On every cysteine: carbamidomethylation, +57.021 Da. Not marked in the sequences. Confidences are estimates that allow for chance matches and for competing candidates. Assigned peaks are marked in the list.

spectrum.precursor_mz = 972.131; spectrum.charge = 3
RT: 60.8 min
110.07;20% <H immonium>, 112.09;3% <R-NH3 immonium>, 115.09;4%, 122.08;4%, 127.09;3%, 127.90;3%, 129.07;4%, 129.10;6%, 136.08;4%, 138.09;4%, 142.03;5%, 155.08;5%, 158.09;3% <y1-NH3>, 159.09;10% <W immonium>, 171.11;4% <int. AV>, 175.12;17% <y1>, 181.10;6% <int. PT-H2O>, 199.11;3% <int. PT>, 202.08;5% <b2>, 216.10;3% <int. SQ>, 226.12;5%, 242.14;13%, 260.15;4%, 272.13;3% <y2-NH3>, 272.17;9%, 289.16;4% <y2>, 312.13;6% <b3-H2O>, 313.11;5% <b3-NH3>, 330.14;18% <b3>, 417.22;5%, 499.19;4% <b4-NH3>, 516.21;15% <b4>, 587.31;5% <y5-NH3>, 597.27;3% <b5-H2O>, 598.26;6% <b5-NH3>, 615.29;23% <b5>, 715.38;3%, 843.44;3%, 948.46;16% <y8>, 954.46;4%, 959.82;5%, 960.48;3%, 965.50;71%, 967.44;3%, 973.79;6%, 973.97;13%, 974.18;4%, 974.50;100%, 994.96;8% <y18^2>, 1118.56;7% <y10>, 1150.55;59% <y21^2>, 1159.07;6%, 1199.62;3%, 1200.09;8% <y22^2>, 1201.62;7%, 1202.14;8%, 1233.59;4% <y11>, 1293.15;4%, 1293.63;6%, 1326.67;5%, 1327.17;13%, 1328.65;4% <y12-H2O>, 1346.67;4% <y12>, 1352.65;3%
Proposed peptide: NSQWVPTLPN[Ammonia-loss]SSHHLDAVPCSTTINR [less likely, 35%]

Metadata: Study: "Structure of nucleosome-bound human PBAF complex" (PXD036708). Organism: Homo sapiens. Peptides were produced with trypsin as the protease. Acquisition: HCD on Q Exactive.